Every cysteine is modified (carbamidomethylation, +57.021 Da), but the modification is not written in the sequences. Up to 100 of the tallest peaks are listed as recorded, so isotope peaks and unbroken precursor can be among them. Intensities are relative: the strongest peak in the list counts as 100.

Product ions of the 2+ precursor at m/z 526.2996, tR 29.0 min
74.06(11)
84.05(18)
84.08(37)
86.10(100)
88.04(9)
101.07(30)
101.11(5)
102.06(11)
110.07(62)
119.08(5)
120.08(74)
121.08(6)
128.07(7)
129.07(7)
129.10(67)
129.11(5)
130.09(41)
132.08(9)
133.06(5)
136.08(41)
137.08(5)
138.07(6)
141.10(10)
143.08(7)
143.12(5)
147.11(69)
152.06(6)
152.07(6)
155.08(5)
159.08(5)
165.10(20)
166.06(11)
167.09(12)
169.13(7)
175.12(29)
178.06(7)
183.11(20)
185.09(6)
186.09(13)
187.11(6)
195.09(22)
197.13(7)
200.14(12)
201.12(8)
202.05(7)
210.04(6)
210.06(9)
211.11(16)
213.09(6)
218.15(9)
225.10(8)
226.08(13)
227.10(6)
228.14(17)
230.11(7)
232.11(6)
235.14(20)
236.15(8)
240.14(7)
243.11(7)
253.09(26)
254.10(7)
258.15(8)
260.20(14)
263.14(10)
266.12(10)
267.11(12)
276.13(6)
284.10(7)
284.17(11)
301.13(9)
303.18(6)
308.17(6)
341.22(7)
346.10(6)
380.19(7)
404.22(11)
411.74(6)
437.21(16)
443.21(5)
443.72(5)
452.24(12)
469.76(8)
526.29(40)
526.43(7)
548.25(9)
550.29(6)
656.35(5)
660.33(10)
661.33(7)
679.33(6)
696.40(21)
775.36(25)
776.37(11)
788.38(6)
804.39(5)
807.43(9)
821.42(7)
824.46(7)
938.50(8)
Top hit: LNQGIHEIK
Confidence: 95%
Mods: none
Chemical formula: C46H78N14O14
Mass error: +2.3 ppm
Matched intensity: 42%
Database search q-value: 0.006
Organism: Caenorhabditis elegans
Order not fixed by the main ion series: G4-E7
Fragment matches:
ion	m/z
imm(E-H2O)	84.05
imm(K-NH3)	84.08
imm(L/I)	86.10
imm(Q)	101.07
imm(K)	101.11
imm(E)	102.06
imm(H)	110.07
y1-H2O	129.10
y1-NH3	130.09
y1	147.11
a2	200.14
b2-NH3	211.11
b2	228.14
y2	260.20
int GIH	308.17
int IHE	380.19
y7-NH3++	404.22
int GIHE	437.21
y8++	469.76
y6	696.40
y7-NH3	807.43
y7	824.46
y8	938.50

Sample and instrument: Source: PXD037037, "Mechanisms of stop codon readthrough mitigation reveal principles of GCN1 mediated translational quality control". Species in the dataset: Caenorhabditis elegans and Homo sapiens. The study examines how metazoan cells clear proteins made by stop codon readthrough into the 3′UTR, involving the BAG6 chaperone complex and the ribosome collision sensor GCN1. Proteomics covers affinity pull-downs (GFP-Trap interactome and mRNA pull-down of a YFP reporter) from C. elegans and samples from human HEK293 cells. Digested with trypsin. Peptides were fragmented with HCD and the spectra were recorded on Q Exactive HF.